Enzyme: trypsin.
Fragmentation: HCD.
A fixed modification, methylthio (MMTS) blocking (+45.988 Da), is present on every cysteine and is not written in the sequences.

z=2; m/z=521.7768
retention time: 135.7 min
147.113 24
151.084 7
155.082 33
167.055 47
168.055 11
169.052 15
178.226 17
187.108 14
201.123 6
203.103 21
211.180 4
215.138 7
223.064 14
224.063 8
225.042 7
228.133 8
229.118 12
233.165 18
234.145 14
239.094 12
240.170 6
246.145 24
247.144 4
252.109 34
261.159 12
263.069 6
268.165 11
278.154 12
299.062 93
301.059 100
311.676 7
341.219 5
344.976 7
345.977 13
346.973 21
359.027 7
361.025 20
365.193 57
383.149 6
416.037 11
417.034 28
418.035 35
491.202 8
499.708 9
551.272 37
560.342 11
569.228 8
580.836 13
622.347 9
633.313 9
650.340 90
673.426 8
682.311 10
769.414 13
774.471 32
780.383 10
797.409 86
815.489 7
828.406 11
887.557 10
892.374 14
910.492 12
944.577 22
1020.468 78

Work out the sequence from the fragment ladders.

In neutral form, the 2+ precursor at m/z 521.7768 has a mass of 1041.539 Da.

b ladder from the N-terminus, baseline proton = 1.007:
b2 252.109: +251.102 = a gap, perhaps H + N
b3 365.193: +113.084 = L/I
b4 551.272: +186.079 = W
b5 650.340: +99.068 = V
b6 797.409: +147.069 = F
b7 910.492: +113.083 = L/I
Whole peptide (MH+, less water) minus the last b ion: 114.04 = N

Sequence with mass gaps: [gap 251.102]LWVFLN. Each L may be isoleucine.

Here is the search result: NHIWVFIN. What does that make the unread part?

- NH: calculated 251.102, observed 251.102
Its calculated mass is 1041.540 Da, and the precursor gives 1041.539.

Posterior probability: 99%
Identified fragments: y2-H2O (228.133) | y2-NH3 (229.118) | y2 (246.145) | b2 (252.109) | b3 (365.193) | b4 (551.272) | a5 (622.347) | b5-NH3 (633.313) | b5 (650.340) | a6 (769.414) | b6-NH3 (780.383) | b6 (797.409) | b7 (910.492)